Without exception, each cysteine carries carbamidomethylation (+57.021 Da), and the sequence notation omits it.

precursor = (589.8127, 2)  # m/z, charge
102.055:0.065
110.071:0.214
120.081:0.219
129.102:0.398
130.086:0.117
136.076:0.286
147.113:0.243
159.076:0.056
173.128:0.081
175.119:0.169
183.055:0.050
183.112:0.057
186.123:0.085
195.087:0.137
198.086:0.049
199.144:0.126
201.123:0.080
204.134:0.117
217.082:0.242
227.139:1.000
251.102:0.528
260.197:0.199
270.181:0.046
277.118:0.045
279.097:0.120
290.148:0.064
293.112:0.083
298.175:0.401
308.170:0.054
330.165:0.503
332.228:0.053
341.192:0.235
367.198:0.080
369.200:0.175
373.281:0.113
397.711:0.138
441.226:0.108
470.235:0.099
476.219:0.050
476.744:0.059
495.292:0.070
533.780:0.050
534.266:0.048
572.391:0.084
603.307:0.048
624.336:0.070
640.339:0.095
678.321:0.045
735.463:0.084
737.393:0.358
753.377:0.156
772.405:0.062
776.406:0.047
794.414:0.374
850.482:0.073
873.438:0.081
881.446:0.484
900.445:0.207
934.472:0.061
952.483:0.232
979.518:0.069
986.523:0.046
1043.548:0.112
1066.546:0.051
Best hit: (fo)-VVASGPGLEHGK [85%]
Mass error: +1.4 ppm | Explained intensity: 56% | Cleavages seen: 9 of 11 | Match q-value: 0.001 | Taxon: Homo sapiens
Peak labels:
mz,ion
227.14,b2
881.45,y9
298.18,b3
129.10,y1-H2O
794.41,y8
737.39,y7
147.11,y1
341.19,y3
952.48,y10
110.07,imm H
369.20,y7 2+
397.71,y8 2+
195.09,internal HG
199.14,a2
130.09,y1-NH3
204.13,y2
441.23,y9 2+
470.24,y4
640.34,y6
186.12,y2-H2O
367.20,b4-H2O
102.06,imm E
934.47,y10-H2O
476.74,y10 2+
159.08,internal AS
534.27,internal PGLEH
776.41,y8-H2O
270.18,a3

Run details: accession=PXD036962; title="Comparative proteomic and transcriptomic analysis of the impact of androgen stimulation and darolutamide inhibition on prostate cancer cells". Organism: Homo sapiens. The sample: strain: VCaP; material: prostate cancer cell line. The digesting enzyme was trypsin. Instrument used: Q Exactive Plus. Fragmentation used: HCD.